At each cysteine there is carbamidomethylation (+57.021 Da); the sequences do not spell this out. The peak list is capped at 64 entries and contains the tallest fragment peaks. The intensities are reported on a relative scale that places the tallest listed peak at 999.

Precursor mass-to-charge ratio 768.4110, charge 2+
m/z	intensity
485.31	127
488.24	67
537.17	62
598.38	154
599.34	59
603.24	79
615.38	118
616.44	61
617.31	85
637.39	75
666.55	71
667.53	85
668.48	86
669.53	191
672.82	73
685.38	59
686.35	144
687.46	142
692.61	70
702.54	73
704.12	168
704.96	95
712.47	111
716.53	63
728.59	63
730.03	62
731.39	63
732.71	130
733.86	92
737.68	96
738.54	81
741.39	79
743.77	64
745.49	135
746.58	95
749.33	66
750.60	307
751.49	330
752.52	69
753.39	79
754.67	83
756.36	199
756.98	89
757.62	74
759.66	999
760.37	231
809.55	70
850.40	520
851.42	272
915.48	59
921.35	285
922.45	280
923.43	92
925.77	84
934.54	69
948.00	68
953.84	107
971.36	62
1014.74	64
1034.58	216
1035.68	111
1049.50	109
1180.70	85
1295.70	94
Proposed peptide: QIFLLASPEDFQK
Est. probability: 0.99
Formula: C72H110N16O21; Calculated monoisotopic mass: 1534.8031 Da; Precursor mass error: +2.8 ppm; Backbone bonds with an ion: 4 of 12; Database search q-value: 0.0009; Source protein: protein disulfide-isomerase (KP509_28G042400, A0A8T2RDR5); Residues: 334-346; Observed mass: 1534.807 Da; Order not shown by the fragments: Q1-L4, S7-E9, D10-K13
Marked peaks:
* 485.31 = b4-NH3
* 537.17 = y4
* 598.38 = b5-NH3
* 599.34 = b5-NH3 iso1
* 615.38 = b5
* 616.44 = b5 iso1
* 668.48 = b6-H2O
* 669.53 = b6-NH3
* 686.35 = b6
* 745.49 = a7 or y6-H2O
* 756.36 = b7-NH3
* 759.66 = precursor-H2O 2+
* 850.40 = y7
* 851.42 = y7 iso1
* 921.35 = y8
* 1034.58 = y9
* 1035.68 = y9 iso1

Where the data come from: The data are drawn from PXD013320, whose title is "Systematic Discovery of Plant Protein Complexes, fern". Taxon: Ceratopteris richardii. Protease used: trypsin. Analysis was carried out on Orbitrap Fusion. Expect fragment mass errors of up to 0.5 m/z.